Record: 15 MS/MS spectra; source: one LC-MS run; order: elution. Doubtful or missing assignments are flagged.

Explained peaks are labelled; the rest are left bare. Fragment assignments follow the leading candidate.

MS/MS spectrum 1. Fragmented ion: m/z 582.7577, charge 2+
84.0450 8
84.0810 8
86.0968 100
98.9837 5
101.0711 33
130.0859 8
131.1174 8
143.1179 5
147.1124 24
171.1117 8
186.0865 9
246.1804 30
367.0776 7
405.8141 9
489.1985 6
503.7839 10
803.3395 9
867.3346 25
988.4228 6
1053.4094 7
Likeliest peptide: unknown

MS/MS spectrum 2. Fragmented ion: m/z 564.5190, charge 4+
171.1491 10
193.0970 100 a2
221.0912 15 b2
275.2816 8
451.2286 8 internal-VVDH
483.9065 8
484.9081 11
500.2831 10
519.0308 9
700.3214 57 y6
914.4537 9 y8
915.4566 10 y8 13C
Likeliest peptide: GYVVDHPTSQQETISEEHAK (prob. 0.60)

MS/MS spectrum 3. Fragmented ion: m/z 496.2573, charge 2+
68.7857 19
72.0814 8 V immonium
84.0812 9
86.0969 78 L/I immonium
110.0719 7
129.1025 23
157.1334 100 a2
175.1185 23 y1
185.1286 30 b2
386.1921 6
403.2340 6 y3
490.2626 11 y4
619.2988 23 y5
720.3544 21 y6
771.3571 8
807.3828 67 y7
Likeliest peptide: ALSTESVER (prob. 0.95)
Formula: C40H70N12O17
Monoisotopic mass: 990.4982 Da

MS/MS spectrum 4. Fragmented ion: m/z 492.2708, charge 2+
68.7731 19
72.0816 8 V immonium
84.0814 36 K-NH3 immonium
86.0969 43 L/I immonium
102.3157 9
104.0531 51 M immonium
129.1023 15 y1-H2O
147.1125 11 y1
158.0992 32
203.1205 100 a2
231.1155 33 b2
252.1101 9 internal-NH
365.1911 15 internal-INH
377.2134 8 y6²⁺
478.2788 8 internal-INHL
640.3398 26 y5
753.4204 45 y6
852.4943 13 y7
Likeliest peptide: MVINHLEK (prob. 0.80)

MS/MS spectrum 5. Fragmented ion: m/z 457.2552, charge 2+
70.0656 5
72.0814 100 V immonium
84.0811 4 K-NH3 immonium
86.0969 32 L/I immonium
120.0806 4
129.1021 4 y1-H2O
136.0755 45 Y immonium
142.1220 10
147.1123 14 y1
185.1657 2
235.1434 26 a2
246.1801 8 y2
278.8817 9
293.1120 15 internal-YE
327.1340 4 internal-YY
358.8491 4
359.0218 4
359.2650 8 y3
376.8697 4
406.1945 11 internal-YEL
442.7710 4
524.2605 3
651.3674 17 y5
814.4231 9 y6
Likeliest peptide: VYYELVK (prob. 0.85)
Formula: C45H68N8O12
Monoisotopic mass: 912.4957 Da

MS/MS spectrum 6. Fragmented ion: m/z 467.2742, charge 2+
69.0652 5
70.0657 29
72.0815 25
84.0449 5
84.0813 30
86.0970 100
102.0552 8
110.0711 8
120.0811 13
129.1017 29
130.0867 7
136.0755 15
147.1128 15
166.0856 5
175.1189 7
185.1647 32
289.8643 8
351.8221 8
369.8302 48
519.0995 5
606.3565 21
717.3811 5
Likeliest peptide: none found

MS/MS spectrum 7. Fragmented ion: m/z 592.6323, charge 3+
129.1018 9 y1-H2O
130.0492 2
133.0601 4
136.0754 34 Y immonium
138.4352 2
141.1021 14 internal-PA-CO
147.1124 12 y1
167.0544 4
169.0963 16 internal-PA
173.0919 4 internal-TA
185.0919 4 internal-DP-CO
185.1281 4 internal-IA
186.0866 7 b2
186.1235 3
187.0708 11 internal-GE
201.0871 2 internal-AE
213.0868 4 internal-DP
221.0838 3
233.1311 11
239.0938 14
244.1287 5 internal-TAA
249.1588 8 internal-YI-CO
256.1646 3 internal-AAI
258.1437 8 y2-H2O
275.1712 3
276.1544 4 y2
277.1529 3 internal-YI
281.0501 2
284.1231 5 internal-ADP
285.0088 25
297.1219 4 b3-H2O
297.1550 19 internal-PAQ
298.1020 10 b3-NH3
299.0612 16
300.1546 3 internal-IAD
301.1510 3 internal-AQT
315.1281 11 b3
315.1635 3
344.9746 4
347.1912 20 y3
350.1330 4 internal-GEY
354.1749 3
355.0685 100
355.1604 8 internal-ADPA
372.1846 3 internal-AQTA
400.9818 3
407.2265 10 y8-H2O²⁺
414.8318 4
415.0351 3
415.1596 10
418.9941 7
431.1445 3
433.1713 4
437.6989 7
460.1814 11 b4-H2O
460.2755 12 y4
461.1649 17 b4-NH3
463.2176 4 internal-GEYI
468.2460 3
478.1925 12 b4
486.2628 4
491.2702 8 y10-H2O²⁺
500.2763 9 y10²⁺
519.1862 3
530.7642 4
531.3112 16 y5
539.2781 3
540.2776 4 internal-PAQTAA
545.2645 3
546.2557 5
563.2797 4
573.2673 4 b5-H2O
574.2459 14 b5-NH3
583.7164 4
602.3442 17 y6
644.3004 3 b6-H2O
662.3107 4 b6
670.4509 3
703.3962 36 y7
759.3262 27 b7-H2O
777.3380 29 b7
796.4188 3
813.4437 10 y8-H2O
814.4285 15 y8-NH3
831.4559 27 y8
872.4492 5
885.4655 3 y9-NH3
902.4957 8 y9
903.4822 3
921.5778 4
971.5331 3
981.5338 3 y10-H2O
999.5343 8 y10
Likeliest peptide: QGEYIADPAQTAAIAEK (prob. 0.99)
Formula: C77H122N20O28
Monoisotopic mass: 1774.8737 Da

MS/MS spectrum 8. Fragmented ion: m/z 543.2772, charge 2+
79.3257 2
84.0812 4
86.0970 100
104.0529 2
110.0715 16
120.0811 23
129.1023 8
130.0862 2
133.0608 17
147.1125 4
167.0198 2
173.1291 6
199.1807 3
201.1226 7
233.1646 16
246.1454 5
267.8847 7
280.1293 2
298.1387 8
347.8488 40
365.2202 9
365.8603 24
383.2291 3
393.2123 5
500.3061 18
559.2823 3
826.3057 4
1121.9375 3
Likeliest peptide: no confident match

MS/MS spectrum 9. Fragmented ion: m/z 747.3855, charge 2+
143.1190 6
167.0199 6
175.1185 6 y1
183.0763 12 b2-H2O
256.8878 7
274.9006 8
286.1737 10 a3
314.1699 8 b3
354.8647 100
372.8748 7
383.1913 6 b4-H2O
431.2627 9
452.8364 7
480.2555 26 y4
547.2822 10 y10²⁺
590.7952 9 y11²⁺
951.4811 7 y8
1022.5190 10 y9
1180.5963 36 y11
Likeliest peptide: (ac)-SAISAAEKVDGFTR (prob. 0.90)
Formula: C64H104N18O23
Monoisotopic mass: 1492.7522 Da

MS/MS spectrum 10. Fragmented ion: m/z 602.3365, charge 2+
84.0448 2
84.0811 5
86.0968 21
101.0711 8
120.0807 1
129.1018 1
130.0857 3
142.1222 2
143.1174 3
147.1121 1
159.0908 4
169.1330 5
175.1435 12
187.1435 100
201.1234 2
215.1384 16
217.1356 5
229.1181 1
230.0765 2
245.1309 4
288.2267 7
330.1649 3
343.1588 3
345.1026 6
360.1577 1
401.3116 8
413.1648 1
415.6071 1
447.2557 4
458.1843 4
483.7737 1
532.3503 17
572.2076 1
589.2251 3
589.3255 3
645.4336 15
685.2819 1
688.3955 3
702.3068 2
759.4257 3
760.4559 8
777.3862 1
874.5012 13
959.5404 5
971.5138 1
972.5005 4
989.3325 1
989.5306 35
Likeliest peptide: unidentified

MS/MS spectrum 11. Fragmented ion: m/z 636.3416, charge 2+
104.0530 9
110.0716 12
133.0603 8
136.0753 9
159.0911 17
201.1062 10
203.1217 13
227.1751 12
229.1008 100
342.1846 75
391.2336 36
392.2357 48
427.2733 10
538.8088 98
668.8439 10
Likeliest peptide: no confident match

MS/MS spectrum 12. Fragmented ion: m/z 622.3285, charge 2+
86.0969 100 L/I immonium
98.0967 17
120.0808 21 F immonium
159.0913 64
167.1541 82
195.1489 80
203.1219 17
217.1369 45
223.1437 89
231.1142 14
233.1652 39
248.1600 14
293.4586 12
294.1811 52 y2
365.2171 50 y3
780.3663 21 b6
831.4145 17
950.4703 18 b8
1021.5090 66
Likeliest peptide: (ac)-M(ox)RISAYVAFK (prob. 0.55)

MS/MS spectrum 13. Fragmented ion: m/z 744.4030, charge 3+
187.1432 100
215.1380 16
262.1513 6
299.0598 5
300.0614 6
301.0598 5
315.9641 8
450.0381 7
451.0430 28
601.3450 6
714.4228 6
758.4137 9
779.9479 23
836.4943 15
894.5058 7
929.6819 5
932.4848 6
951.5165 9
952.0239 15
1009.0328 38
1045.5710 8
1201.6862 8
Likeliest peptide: none found

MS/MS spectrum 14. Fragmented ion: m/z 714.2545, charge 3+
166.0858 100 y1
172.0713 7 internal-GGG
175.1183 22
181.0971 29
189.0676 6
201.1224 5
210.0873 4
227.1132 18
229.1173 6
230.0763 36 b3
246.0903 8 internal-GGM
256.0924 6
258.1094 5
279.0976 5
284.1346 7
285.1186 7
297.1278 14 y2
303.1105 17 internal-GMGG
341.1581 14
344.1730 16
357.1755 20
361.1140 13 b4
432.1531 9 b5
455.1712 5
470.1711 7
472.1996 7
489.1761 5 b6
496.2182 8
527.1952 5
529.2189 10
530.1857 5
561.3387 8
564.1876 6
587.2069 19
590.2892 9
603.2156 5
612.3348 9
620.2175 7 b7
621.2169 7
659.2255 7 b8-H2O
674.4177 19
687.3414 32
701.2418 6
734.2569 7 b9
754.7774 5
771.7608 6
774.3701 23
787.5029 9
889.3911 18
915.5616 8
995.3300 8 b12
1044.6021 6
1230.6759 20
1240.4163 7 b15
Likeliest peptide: DGGMAGMGGM(ox)GGMGGMGGGMGGGMF (prob. 0.75); else DGGMAGMGGMGGM(ox)GGMGGGMGGGMF (prob. 0.10)
The doubt is over which residue is modified.
Protein's organism: Xenopus laevis

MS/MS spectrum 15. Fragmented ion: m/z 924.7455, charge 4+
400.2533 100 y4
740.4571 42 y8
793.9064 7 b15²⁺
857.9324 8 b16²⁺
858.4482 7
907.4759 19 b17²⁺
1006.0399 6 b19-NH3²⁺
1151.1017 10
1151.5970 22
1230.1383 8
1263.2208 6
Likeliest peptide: SADAESLIHAVLHLEQVLTTGGGWQDQVGGLIPGVK (prob. 0.60)

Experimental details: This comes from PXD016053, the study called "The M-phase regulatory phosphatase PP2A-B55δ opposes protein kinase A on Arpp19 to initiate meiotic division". Source organism: Xenopus laevis. Proteins trypsin-digested overnight, desalted on ZipTip C18; nanoLC (50 cm PepMap C18, 98 min gradient) on Q Exactive Plus, full scan 70,000 resolution, HCD Top20 data-dependent MS/MS. Proteins were cut into peptides with trypsin. Instrument used: Q Exactive Plus.